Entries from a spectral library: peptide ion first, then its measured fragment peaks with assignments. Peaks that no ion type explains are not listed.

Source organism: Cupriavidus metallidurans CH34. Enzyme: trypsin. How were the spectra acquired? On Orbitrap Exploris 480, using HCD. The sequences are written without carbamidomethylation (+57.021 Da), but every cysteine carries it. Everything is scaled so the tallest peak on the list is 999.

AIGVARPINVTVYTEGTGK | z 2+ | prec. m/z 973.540
157.134	373	a2
186.123	303	y2-H2O
204.133	999	y2
242.149	193	b3
305.182	563	y3
341.217	208	b4
344.193	250	y4-H2O
362.204	994	y4
473.231	325	y5-H2O
491.247	470	y5
537.824	174	b11-H2O(2+)
538.317	174	b11-NH3(2+)
546.828	295	b11(2+)
568.355	394	b6
587.358	262	b12-H2O(2+)
592.292	531	y6
755.356	609	y7
784.432	278	b15-NH3(2+)
965.035	512	parent-NH3(2+)
991.610	284	b10
1092.650	573	b11
1163.725	599	a12
1191.723	973	b12
1354.783	707	b13
1556.866	354	a15
1584.870	602	b15
1742.930	282	b17
1799.949	269	b18
Posterior probability: 99%

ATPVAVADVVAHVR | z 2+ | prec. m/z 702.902
155.079	64	b2-H2O
169.133	672	internal PV-CO
171.112	64	internal VA
173.091	83	b2
175.119	504	y1
197.128	527	internal PV
252.134	148	b3-H2O
268.165	592	internal PVA
270.143	64	b3
274.186	52	y2
341.217	143	a4
351.205	73	b4-H2O
367.234	158	internal PVAV
369.216	58	b4
411.244	47	y3
422.242	57	b5-H2O
438.269	49	internal PVAVA
440.249	83	b5
474.267	317	y9-H2O(2+)
482.282	156	y4
518.800	79	y10(2+)
553.297	106	internal PVAVAD
581.355	180	y5
616.858	164	y12(2+)
680.421	296	y6
795.446	393	y7
866.482	999	y8
965.549	557	y9
1036.587	994	y10
1135.646	201	y11
1232.708	185	y12
Posterior probability: 99%

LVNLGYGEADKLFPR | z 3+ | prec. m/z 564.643
175.119	672	y1
185.164	999	a2
213.158	490	b2
272.173	654	y2
419.239	179	y3
532.317	174	y4
660.420	163	y5
674.363	149	y12-H2O(2+)
717.402	197	b7
775.450	147	y6
846.482	202	y7
975.531	160	y8
1014.500	287	b10-H2O
1032.542	409	y9
1252.629	256	y11
Posterior probability: 99%